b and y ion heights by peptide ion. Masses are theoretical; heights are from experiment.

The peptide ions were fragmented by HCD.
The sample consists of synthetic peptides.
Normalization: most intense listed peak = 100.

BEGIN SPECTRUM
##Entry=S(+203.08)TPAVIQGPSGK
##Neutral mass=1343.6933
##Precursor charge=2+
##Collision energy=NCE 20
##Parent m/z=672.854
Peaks
- {388.219, 2} <y4>
- {392.166, 5} <b2>
- {445.241, 7} <y5>
- {477.274, 100} <y10++>
- {573.299, 4} <y6>
- {686.383, 11} <y7>
- {785.452, 4} <y8>
- {953.541, 22} <y10>
END SPECTRUM

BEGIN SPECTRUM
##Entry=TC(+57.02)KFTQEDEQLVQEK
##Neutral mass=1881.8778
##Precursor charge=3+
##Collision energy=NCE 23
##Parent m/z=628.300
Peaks
- {147.113, 13} <y1>
- {262.086, 32} <b2>
- {276.155, 23} <y2>
- {308.687, 3} <y5++>
- {319.652, 2} <b5++>
- {372.716, 12} <y6++>
- {383.681, 14} <b6++>
- {390.181, 10} <b3>
- {404.214, 55} <y3>
- {437.237, 6} <y7++>
- {448.203, 23} <b7++>
- {494.751, 5} <y8++>
- {503.282, 100} <y4>
- {505.716, 54} <b8++>
- {537.249, 13} <b4>
- {559.272, 2} <y9++>
- {570.237, 36} <b9++>
- {616.366, 92} <y5>
- {623.302, 20} <y10++>
- {634.267, 57} <b10++>
- {638.297, 16} <b5>
- {673.825, 5} <y11++>
- {690.809, 35} <b11++>
- {740.343, 11} <b12++>
- {744.425, 57} <y6>
- {747.360, 3} <y12++>
- {766.355, 21} <b6>
- {804.372, 6} <b13++>
- {811.407, 53} <y13++>
- {868.893, 5} <b14++>
- {873.468, 33} <y7>
- {891.422, 16} <y14++>
- {895.398, 15} <b7>
- {988.495, 47} <y8>
- {1010.425, 14} <b8>
- {1117.537, 22} <y9>
- {1139.467, 12} <b9>
- {1267.526, 7} <b10>
END SPECTRUM

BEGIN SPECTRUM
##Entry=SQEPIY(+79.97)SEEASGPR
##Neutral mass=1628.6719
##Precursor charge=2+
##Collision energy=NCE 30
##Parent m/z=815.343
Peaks
- {216.098, 23} <b2>
- {329.193, 4} <y3>
- {345.140, 9} <b3>
- {416.225, 5} <y4>
- {487.262, 6} <y5>
- {594.750, 5} <y10++>
- {616.305, 5} <y6>
- {643.277, 100} <y11++>
- {745.348, 4} <y7>
- {832.380, 16} <y8>
- {1075.409, 23} <y9>
- {1188.493, 6} <y10>
- {1285.546, 38} <y11>
- {1414.589, 3} <y12>
END SPECTRUM

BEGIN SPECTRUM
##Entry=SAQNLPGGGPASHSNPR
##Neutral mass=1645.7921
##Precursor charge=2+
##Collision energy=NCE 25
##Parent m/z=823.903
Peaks
- {272.172, 7} <y2>
- {287.135, 3} <b3>
- {386.215, 2} <y3>
- {401.178, 14} <b4>
- {473.247, 3} <y4>
- {514.262, 33} <b5>
- {567.276, 20} <y12++>
- {610.306, 3} <y5>
- {611.315, 2} <b6>
- {623.818, 6} <y13++>
- {680.839, 4} <y14++>
- {697.338, 3} <y6>
- {725.358, 1} <b8>
- {736.847, 1} <b16++>
- {744.869, 6} <y15++>
- {865.427, 4} <y8>
- {922.449, 3} <y9>
- {979.470, 3} <y10>
- {1036.492, 4} <y11>
- {1037.501, 3} <b12>
- {1133.545, 100} <y12>
- {1174.560, 2} <b13>
- {1246.629, 3} <y13>
- {1261.592, 1} <b14>
- {1360.672, 3} <y14>
- {1375.635, 3} <b15>
END SPECTRUM

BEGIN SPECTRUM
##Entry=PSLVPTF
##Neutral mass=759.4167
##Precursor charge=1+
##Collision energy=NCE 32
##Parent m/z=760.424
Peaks
- {166.086, 7} <y1>
- {185.092, 17} <b2>
- {267.134, 15} <y2>
- {298.176, 100} <b3>
- {364.187, 64} <y3>
- {397.245, 25} <b4>
- {463.255, 5} <y4>
END SPECTRUM

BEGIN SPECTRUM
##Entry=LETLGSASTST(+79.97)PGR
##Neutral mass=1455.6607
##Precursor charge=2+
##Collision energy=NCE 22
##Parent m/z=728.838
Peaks
- {243.134, 33} <b2>
- {329.193, 37} <y3>
- {344.182, 32} <b3>
- {457.266, 13} <b4>
- {510.207, 10} <y4>
- {514.287, 12} <b5>
- {557.250, 8} <y11++>
- {597.239, 17} <y5>
- {601.319, 10} <b6>
- {607.774, 59} <y12++>
- {672.356, 14} <b7>
- {698.287, 22} <y6>
- {785.319, 55} <y7>
- {856.356, 37} <y8>
- {943.388, 33} <y9>
- {1000.410, 100} <y10>
- {1113.494, 23} <y11>
- {1214.541, 32} <y12>
END SPECTRUM

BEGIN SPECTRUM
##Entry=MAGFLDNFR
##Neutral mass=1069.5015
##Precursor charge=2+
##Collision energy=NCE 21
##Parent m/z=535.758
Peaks
- {175.119, 3} <y1>
- {203.085, 82} <b2>
- {260.106, 24} <b3>
- {276.132, 4} <y4++>
- {322.187, 3} <y2>
- {332.674, 2} <y5++>
- {406.208, 4} <y6++>
- {407.175, 22} <b4>
- {434.719, 11} <y7++>
- {436.230, 9} <y3>
- {470.238, 15} <y8++>
- {520.259, 9} <b5>
- {551.257, 43} <y4>
- {635.286, 2} <b6>
- {664.341, 67} <y5>
- {811.410, 14} <y6>
- {868.431, 100} <y7>
- {939.468, 33} <y8>
END SPECTRUM

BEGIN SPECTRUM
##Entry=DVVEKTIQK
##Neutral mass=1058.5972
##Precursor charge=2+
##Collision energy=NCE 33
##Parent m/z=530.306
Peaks
- {147.113, 27} <y1>
- {215.103, 100} <b2>
- {275.171, 20} <y2>
- {309.203, 2} <y5++>
- {314.171, 18} <b3>
- {373.724, 8} <y6++>
- {388.255, 15} <y3>
- {423.258, 62} <y7++>
- {443.214, 5} <b4>
- {472.792, 12} <y8++>
- {489.303, 30} <y4>
- {617.398, 35} <y5>
- {672.356, 8} <b6>
- {746.441, 52} <y6>
- {845.509, 52} <y7>
END SPECTRUM

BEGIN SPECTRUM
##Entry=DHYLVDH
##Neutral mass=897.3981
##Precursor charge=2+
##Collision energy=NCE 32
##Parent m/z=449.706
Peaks
- {156.077, 58} <y1>
- {253.093, 100} <b2>
- {271.104, 44} <y2>
- {370.172, 14} <y3>
- {392.193, 10} <y6++>
- {416.156, 28} <b3>
- {483.256, 10} <y4>
- {529.241, 9} <b4>
- {628.309, 9} <b5>
- {646.320, 18} <y5>
END SPECTRUM

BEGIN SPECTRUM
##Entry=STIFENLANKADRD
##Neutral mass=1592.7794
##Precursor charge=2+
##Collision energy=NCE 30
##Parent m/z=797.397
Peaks
- {134.045, 7} <y1>
- {189.087, 21} <b2>
- {290.146, 20} <y2>
- {302.171, 30} <b3>
- {405.173, 13} <y3>
- {449.239, 18} <b4>
- {476.210, 23} <y4>
- {508.760, 17} <y9++>
- {573.281, 14} <y10++>
- {604.305, 25} <y5>
- {646.815, 67} <y11++>
- {703.357, 45} <y12++>
- {718.348, 33} <y6>
- {789.385, 100} <y7>
- {902.469, 18} <y8>
- {1016.512, 60} <y9>
- {1145.555, 51} <y10>
- {1292.623, 43} <y11>
END SPECTRUM

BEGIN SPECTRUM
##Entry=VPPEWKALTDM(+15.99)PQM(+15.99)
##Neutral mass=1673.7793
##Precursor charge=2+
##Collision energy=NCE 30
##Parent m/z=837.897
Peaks
- {166.053, 9} <y1>
- {197.128, 35} <b2>
- {294.112, 8} <y2>
- {391.165, 100} <y3>
- {423.224, 5} <b4>
- {538.200, 8} <y4>
- {609.303, 7} <b5>
- {691.345, 3} <b12++>
- {739.836, 4} <y12++>
- {754.275, 6} <y6>
- {788.363, 46} <y13++>
- {808.435, 6} <b7>
- {867.359, 4} <y7>
- {921.519, 6} <b8>
- {1022.567, 4} <b9>
- {1137.594, 7} <b10>
- {1252.570, 5} <y10>
- {1284.629, 18} <b11>
- {1478.665, 19} <y12>
END SPECTRUM

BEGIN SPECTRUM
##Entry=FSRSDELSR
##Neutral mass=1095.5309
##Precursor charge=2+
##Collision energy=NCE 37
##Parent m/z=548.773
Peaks
- {175.119, 87} <y1>
- {235.108, 17} <b2>
- {262.151, 17} <y2>
- {361.659, 3} <b6++>
- {375.235, 47} <y3>
- {391.209, 20} <b3>
- {431.723, 13} <y7++>
- {475.239, 20} <y8++>
- {504.278, 77} <y4>
- {593.268, 87} <b5>
- {619.305, 20} <y5>
- {706.337, 80} <y6>
- {722.310, 100} <b6>
- {835.394, 33} <b7>
- {922.427, 20} <b8>
END SPECTRUM